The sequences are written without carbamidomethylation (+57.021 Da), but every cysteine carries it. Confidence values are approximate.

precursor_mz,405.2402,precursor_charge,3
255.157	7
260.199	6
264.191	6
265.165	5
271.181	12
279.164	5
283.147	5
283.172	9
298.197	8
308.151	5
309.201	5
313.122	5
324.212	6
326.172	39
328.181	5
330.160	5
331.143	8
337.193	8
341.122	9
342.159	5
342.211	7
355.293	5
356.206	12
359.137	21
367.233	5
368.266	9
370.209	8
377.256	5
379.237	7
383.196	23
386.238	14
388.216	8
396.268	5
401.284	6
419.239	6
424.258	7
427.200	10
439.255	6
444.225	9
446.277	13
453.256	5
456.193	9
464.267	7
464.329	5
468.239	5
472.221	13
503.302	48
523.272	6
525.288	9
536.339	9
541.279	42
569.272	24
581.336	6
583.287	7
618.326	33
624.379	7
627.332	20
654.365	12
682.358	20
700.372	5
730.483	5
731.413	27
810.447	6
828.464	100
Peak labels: y2 (260.199); internal PLD (326.172); b7++ (356.206); internal DGW (359.137); internal PLDG (383.196); b4 (386.238); y3 (446.277); internal LDGW (472.221); y4 (503.302); b10-H2O++ (525.288); internal PLDGW (569.272); y5 (618.326); internal PLDGWL (682.358); y6 (731.413); y7-H2O (810.447); y7 (828.464)
Best candidate: SIGKPLDGWLK
Reliability: secure
Formula: C57H92N14O15 | Theoretical neutral mass: 1212.6867 Da | Intensity explained: 52%

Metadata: The sample was prepared from Hordeum vulgare. Protease: trypsin. Instrument | maXis.